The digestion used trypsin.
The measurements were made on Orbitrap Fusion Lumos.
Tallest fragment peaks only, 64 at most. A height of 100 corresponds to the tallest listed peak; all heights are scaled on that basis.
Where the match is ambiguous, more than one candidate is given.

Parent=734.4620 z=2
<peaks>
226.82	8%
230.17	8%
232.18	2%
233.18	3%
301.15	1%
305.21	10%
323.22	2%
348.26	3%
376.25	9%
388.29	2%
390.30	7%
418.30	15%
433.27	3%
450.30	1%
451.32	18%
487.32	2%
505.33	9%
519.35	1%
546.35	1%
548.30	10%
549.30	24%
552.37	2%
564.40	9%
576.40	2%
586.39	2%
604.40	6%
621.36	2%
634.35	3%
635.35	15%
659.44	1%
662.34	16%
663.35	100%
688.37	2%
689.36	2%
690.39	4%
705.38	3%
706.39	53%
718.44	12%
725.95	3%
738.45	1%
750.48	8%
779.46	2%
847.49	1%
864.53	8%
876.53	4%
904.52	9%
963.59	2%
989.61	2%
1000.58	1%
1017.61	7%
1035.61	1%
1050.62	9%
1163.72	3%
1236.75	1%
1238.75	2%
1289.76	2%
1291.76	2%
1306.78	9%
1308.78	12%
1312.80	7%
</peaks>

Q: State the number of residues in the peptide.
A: 7 residues long.

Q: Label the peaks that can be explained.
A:
y1	451.32
y2	564.40
y3	750.48
y4	864.53
y5	963.59
y6	1050.62
b1	418.30
b2	505.33
b3	604.40
b4	718.44
b5	904.52
b6	1017.61
y4-NH3	847.49
b2-H2O	487.32
b3-H2O	586.39
b6-NH3	1000.58
a1	390.30
a3	576.40
a5	876.53
a6	989.61
precursor-NH3 2+	725.95
internal-SVN	301.15
intact tag	305.21

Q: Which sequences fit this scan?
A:
#1 (+304.21)-ISVNWLK(+304.21), confident

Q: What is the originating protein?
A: Two-component response regulator (Bd2402, Q6MKI8), residues 311 to 317.